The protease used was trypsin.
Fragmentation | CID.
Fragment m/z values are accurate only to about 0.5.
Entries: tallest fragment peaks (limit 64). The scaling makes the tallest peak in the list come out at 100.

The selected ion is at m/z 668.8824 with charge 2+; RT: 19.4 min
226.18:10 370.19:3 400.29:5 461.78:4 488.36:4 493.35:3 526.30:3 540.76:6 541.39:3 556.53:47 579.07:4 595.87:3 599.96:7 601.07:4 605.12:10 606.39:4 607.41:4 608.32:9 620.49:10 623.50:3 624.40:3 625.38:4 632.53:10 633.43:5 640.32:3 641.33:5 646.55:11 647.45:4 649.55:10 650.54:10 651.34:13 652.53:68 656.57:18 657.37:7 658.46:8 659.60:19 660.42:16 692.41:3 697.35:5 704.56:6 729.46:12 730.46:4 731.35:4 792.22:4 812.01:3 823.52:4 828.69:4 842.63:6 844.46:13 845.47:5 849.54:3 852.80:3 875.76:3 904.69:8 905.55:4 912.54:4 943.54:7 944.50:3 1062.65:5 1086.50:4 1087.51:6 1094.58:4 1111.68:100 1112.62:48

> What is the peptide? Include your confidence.
1) PKPAVDAGINVQK | very strong

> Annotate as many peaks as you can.
| m/z | ion |
|---|---|
| 226.18 | b2 |
| 488.36 | y4 |
| 493.35 | b5 |
| 556.53 | y11++ |
| 608.32 | b6 |
| 620.49 | y12++ |
| 641.33 | y6-NH3 |
| 651.34 | a7 |
| 658.46 | y6 |
| 729.46 | y7 |
| 730.46 | y7 iso1 |
| 844.46 | y8 |
| 845.47 | y8 iso1 |
| 849.54 | b9 |
| 943.54 | y9 |
| 944.50 | y9 iso1 |
| 1062.65 | b11 |
| 1094.58 | y11-NH3 |
| 1111.68 | y11 |
| 1112.62 | y11 iso1 |

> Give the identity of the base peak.
The m/z 1111.68 peak is y11, meaning the last 11 residues (PAVDAGINVQK), charge 1+.

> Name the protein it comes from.
formate C-acetyltransferase (pfl, Q1RS83), residues 116 to 128 (other genes whose proteins hold it: 1).

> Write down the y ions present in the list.
y4, y6, y7, y8, y9, y11 and y12.